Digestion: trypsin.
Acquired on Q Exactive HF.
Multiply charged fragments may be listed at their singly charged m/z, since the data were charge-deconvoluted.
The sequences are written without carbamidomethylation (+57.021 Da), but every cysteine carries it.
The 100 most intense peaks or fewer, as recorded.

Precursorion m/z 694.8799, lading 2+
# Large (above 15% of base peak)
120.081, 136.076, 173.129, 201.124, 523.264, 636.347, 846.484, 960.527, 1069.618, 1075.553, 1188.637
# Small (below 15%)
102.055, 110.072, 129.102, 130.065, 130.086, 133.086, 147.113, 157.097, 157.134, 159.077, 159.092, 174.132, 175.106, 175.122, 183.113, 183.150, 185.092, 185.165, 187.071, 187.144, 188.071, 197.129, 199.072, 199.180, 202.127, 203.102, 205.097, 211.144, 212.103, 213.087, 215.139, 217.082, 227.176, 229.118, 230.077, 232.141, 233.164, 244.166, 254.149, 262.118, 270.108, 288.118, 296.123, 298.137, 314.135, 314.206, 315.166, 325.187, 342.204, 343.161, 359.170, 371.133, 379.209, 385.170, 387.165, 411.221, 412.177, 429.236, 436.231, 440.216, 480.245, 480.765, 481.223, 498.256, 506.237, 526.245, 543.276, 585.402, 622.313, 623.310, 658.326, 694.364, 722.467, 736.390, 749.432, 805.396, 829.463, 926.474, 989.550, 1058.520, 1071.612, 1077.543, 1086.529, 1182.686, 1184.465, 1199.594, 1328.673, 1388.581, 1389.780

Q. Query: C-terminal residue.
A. R (arginine).

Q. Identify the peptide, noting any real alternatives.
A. SILDNPLISGFGR
Estimated probability: 0.99

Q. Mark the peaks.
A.
y8	846.48
a2	173.13
y5	523.26
b2	201.12
y10	1075.55
y9	960.53
y11	1188.64
y6	636.35
imm(F)	120.08
y4	436.23
y7	749.43
int(LDN)	343.16
int(LD)	229.12
int(GF)	205.10
y1	175.12
b4	429.24
b3	314.21
int(PL-CO)	183.15
y2	232.14
int(PL)	211.14
b6-NH3	623.31
int(IL-CO)	199.18
a2 isotope	174.13
int(GFG)	262.12
int(LDNP)	440.22
b2 isotope	202.13
int(NP)	212.10
int(IL)	227.18
int(ILD)	342.20
b2-H2O	183.11
int(DN)	230.08
b7-NH3	736.39
int(NPL)	325.19
y8-NH3	829.46
y10-NH3	1058.52
b5	543.28
y5-NH3	506.24
y3	379.21
b4-H2O	411.22
y9++	480.77

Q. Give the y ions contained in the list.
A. y1, y2, y3, y4, y5, y6, y7, y8, y9, y10 and y11.

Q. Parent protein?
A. SEC7 domain-containing protein (SMACR_03809, A0A8S9A345), residues 136 to 148.